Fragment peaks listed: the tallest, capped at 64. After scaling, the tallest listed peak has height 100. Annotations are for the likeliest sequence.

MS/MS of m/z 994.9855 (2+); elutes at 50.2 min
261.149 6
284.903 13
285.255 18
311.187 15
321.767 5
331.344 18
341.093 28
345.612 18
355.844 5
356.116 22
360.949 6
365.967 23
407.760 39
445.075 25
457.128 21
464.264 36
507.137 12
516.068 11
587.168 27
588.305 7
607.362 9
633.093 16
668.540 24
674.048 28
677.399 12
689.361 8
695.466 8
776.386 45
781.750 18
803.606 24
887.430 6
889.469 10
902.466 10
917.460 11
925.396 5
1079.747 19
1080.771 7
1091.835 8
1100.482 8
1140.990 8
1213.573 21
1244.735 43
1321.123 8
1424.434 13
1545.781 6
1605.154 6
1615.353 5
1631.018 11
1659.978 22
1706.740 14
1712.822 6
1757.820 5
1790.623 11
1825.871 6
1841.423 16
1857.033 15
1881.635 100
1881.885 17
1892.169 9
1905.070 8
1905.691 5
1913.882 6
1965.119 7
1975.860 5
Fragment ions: 776.386 [y8] | 1213.573 [b10] | 889.469 [y9] | 689.361 [y7] | 1100.482 [b9] | 588.305 [y6] | 1825.871 [y17] | 1757.820 [b16]
ID: YEVYAM(ox)DVLISTGEAVGR 55%

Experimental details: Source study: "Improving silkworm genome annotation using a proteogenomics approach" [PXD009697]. Organism: Bombyx mori. Enzyme used for proteolysis: trypsin. Source instrument: LTQ Orbitrap.